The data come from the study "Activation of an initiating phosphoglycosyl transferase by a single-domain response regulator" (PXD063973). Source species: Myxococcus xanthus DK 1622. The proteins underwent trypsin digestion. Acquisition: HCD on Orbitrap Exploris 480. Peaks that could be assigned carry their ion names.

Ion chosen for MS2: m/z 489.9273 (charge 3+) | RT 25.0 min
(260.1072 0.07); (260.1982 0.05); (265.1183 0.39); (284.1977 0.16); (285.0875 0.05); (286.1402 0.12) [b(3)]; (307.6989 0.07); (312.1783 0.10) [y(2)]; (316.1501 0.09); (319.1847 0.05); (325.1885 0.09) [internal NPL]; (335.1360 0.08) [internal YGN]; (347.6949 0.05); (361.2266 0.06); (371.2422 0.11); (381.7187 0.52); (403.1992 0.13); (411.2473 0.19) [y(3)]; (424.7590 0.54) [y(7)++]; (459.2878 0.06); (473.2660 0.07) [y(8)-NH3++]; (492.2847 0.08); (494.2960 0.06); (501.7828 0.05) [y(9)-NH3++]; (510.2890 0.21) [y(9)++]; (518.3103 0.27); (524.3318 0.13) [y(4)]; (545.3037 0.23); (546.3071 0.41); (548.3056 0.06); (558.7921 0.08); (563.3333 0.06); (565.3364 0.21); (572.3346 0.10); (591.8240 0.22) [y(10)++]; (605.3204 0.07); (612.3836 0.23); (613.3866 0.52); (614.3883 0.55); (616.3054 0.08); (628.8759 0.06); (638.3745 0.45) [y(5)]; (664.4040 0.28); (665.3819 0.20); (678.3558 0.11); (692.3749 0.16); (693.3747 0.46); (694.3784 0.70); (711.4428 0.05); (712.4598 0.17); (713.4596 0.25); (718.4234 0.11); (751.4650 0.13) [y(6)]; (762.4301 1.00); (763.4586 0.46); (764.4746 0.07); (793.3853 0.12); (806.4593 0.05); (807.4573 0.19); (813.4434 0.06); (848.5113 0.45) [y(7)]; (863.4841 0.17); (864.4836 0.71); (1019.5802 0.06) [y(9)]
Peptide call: GDLYGNPLNIVHR
ID confidence: 99%
Precursor error: -2.0 ppm
Intensity explained: 22%
Bond coverage: 8 of 12
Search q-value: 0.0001
Taxon: Myxococcus xanthus
Order not shown by the fragments: G1-L3, G5-N6, H12-R13